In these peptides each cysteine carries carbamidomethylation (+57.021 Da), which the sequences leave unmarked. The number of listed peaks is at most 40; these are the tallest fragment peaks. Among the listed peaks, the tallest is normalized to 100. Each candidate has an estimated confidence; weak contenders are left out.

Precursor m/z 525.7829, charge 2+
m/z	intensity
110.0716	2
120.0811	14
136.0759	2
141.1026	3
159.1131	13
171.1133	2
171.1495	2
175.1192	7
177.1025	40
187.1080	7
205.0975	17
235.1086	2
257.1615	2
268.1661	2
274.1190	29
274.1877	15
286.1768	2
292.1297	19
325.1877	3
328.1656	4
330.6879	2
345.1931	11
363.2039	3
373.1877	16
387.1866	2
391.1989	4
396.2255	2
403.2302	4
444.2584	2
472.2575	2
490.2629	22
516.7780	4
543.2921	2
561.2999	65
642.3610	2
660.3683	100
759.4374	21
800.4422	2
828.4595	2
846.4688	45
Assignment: GFSVVASEVR (confident, 99%)
Monoisotopic mass: 1049.5506 Da; Share of listed intensity explained: 93%; Backbone bonds with an ion: 8 of 9; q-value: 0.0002; Species: Vibrio cholerae; Precursor neutral mass: 1049.551 Da
Peaks accounted for: 660.3683 [y6], 561.2999 [b6], 846.4688 [y8], 177.1025 [a2], 274.1190 [b3-H2O], 490.2629 [b5], 759.4374 [y7], 292.1297 [b3], 205.0975 [b2], 373.1877 [b4-H2O], 274.1877 [y2], 120.0811 [immonium F], 159.1131 [SV-CO internal], 175.1192 [y1], 187.1080 [SV internal], 391.1989 [b4], 403.2302 [y3], 516.7780 [parent-H2O^2], 363.2039 [a4], 286.1768 [SVV internal], 543.2921 [b6-H2O], 268.1661 [SVV-H2O internal], 330.6879 [y6^2], 472.2575 [b5-H2O], 642.3610 [y6-H2O], 828.4595 [y8-H2O], 257.1615 [y2-NH3], 171.1133 [VA internal], 387.1866 [VASE internal], 235.1086 [FS internal]

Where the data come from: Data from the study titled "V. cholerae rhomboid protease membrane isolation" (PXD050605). Organism(s): Vibrio cholerae O1 biovar El Tor str. N16961. Cells lysed by French Press, membranes pelleted by ultracentrifugation, SDS-PAGE gel cut into 10 bands, in-gel trypsin digestion, nanoLC-MS/MS on Orbitrap Fusion Lumos, data-dependent acquisition. The enzyme used for digestion was trypsin. Instrument = Orbitrap Fusion Lumos.